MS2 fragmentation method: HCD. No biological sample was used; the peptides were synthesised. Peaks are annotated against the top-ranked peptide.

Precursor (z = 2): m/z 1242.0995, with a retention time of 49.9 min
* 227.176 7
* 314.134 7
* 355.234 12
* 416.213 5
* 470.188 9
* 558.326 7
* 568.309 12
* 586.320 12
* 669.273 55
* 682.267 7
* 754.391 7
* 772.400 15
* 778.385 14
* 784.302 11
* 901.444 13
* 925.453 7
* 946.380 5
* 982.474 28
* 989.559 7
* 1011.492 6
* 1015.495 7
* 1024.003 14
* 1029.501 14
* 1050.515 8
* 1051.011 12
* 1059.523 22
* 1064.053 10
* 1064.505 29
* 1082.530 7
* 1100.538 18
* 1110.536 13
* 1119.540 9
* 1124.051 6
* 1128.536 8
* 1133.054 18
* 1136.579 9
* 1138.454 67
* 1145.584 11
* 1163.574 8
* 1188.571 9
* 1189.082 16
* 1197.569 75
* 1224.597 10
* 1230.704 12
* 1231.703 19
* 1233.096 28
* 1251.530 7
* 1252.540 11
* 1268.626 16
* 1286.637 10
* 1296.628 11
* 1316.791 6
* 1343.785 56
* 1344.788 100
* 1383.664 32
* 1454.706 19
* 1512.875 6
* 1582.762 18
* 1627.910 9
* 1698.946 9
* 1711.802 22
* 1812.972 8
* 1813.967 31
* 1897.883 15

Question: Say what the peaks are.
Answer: [(778.385, "y7+"), (925.453, "y8+"), (982.474, "y9+"), (1110.536, "y10+"), (1197.569, "y11+"), (1296.628, "y12+"), (1383.664, "y13+"), (1454.706, "y14+"), (1582.762, "y15+"), (1711.802, "y16+"), (1897.883, "y17+"), (416.213, "b5+"), (586.320, "b7+"), (772.400, "b8+"), (901.444, "b9+"), (1029.501, "b10+"), (1100.538, "b11+"), (1286.637, "b13+"), (1024.003, "b20++"), (1059.523, "b21++"), (1133.054, "b22++"), (568.309, "b7-H2O+"), (754.391, "b8-H2O+"), (1011.492, "b10-H2O+"), (1082.530, "b11-H2O+"), (1268.626, "b13-H2O+"), (1015.495, "b20-NH3++"), (1050.515, "b21-H2O++"), (1051.011, "b21-NH3++"), (1124.051, "b22-H2O++"), (1188.571, "b23-H2O++"), (558.326, "a7+"), (1233.096, "p-H2O++"), (1189.082, "b23-H2O++ M+1")]

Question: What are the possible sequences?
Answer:
- ASSGLGLWEQASVSQGFRNAAFEA [0.99]

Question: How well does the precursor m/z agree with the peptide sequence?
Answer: That is an error of -1.3 ppm, since the calculated m/z is 1242.1011.

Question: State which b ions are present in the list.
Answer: b5, b7, b8, b9, b10, b11, b13, b20, b21 and b22.

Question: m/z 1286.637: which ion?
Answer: The ion b13+ gives the peak at m/z 1286.637; it corresponds to the first 13 residues (ASSGLGLWEQASV), charge 1+.

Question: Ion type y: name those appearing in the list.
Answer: y7, y8, y9, y10, y11, y12, y13, y14, y15, y16 and y17.